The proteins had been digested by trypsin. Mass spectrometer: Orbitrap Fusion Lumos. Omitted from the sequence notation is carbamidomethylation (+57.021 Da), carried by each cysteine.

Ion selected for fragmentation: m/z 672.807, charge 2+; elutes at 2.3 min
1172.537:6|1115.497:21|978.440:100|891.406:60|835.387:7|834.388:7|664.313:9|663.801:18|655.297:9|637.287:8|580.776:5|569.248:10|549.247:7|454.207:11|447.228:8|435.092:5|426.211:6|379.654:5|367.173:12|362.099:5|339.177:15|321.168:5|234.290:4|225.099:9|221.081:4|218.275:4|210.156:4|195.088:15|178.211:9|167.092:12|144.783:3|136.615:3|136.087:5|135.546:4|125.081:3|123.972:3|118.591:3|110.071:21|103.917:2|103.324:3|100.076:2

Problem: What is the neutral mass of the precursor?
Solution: From (m/z − 1.00728) × 2 we get 1343.599 Da.

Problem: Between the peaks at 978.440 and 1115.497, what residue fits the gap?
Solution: The interval measures 137.057 and matches histidine (H), residue mass 137.059.

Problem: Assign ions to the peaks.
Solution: 447.228: y4+ | 834.388: y8+ | 891.406: y9+ +G | 978.440: y10+ +S | 1115.497: y11+ +H | 1172.537: y12+ +G | 637.287: y13++ +T | 367.173: b4+ | 454.207: b5+ +S | 549.247: y11-H2O++ | 339.177: a4+ | 426.211: a5+ | 663.801: prec-H2O++ | 167.092: internal-GH-CO | 195.088: internal-GH | 225.099: internal-HS | 110.071: H immonium | 835.387: y8+ isotope

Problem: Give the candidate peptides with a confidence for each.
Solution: ATGHSGGGCISQGR
Probability: 0.99

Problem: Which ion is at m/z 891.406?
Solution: That peak, m/z 891.406, is y9+: the last 9 residues (GGGCISQGR), charge 1+.

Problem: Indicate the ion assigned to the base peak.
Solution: The peak at m/z 978.440 is the ion y10+, which here means the last 10 residues (SGGGCISQGR), charge 1+.

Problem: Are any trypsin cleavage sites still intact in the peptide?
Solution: Count: 0.